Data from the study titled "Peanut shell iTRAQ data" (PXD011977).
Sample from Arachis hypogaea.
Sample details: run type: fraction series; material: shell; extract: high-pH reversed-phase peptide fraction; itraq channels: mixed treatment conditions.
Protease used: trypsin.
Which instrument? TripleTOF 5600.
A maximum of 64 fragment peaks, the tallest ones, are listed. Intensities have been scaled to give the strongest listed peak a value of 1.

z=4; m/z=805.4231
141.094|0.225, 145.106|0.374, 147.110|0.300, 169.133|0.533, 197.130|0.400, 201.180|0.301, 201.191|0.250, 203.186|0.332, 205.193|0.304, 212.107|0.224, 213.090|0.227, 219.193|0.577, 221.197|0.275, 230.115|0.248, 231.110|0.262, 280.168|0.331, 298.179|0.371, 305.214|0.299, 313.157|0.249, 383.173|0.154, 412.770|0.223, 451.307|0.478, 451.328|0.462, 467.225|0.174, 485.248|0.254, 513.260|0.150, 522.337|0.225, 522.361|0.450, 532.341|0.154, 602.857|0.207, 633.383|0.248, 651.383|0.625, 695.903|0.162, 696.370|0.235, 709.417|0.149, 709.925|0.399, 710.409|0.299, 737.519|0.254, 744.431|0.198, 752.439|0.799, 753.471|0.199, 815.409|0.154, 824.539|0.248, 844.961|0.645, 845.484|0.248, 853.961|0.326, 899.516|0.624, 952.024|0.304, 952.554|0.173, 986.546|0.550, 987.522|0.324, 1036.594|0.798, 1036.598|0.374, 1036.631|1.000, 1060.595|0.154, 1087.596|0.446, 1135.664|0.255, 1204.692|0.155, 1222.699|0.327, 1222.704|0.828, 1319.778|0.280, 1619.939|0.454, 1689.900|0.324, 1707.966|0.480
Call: [iTRAQ8plex]-K[iTRAQ8plex]SPDVSPVSGGSPVTQTSFTEAK[iTRAQ8plex]
Posterior probability: 99%
Close rivals: none
Modified residues: an iTRAQ 8-plex tag on the N-terminus, an iTRAQ 8-plex tag on K1 and an iTRAQ 8-plex tag on K23
Monoisotopic mass: 3217.7599 Da
Mass error: -30.0 ppm
Intensity explained: 62%
Bond coverage: 18 of 22
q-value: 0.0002
Measured neutral mass: 3217.663 Da
Residues whose order the peaks leave open: P3-D4, P13-V14, T15-Q16
Fragment annotation:
y1	451.328
y2	522.361
y3	651.383
y4	752.439
y5	899.516
y6	986.546
y7	1087.596
b1	737.519
b2	824.539
b2²⁺	412.770
b4	1036.631
b5	1135.664
b6	1222.704
b7	1319.778
b8²⁺	709.925
b9²⁺	753.471
b11	1619.939
b12²⁺	853.961
b14²⁺	952.024
y3-H2O	633.383
y6-NH3²⁺	485.248
b6-H2O	1204.692
b6-H2O²⁺	602.857
b9-H2O²⁺	744.431
b12-NH3	1689.900
b12-H2O²⁺	844.961
b12-NH3²⁺	845.484
int PV-CO	169.133
int PV	197.130
int TQ-H2O	212.107
int PD	213.090
int TQ	230.115
int PVT-H2O	280.168
int PVT	298.179
cleaved tag	305.214